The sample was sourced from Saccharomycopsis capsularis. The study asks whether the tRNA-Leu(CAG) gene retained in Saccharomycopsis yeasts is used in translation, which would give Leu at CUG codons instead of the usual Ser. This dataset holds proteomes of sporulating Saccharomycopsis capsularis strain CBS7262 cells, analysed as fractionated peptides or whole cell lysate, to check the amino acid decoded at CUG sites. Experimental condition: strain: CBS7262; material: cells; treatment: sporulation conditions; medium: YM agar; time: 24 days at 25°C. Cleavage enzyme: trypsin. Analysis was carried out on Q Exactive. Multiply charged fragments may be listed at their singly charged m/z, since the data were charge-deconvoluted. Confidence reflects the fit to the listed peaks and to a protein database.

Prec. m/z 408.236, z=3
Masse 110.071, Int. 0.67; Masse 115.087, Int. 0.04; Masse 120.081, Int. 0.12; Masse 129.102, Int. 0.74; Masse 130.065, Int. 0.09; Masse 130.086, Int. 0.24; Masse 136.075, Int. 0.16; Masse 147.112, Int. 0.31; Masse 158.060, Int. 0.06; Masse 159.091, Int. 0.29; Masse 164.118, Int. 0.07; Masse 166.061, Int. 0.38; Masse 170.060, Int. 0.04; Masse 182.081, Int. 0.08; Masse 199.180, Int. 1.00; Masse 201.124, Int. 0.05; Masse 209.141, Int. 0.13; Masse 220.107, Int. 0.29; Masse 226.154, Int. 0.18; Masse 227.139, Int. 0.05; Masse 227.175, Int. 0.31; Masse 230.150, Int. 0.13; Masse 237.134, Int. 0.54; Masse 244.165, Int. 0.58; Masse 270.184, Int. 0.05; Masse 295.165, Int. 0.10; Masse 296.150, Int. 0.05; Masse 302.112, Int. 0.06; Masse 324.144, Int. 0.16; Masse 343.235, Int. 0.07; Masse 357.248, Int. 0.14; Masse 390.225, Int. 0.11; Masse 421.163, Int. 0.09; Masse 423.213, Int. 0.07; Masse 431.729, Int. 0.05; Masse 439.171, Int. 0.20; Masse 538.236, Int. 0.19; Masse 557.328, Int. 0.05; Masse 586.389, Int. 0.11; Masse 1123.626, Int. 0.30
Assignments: [(147.112, "y1 +K"), (244.165, "y2 +P"), (357.248, "y3 +L"), (586.389, "y5 +TK"), (343.235, "y6^2 +V"), (1123.626, "y9 +HWD"), (237.134, "b2 +VH"), (423.213, "b3 +W"), (538.236, "b4 +D"), (129.102, "y1-18"), (130.086, "y1-17"), (226.154, "y2-18"), (227.139, "y2-17"), (209.141, "a2"), (201.124, "int(VT)"), (230.150, "int(TK)"), (296.150, "int(HW-28)"), (302.112, "int(WD)"), (324.144, "int(HW)"), (439.171, "int(HWD)"), (110.071, "H immonium"), (159.091, "W immonium")]
Peptide call: VHWDVTKLPK
ID confidence: 99%
Monoisotopic mass: 1221.6870 Da; Share of listed intensity explained: 63%; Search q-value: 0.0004; Protein: Superoxide dismutase copper/zinc binding domain-containing protein (DASC09_044050, A0AAV5QRA6); Residues: 62-71